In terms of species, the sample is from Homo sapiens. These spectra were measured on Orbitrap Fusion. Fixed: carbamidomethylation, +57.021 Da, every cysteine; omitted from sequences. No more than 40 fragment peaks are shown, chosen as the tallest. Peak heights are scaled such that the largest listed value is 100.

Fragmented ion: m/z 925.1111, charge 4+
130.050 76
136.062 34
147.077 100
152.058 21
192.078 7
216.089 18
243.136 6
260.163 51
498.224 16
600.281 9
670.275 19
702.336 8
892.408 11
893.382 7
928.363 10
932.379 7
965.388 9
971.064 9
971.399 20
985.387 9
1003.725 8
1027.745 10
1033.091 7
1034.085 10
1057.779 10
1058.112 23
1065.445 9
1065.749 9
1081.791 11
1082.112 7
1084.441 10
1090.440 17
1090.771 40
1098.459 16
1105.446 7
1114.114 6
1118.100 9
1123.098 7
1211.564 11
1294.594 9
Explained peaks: none
Proposed sequence: no reliable match
Precursor neutral mass: 3696.415 Da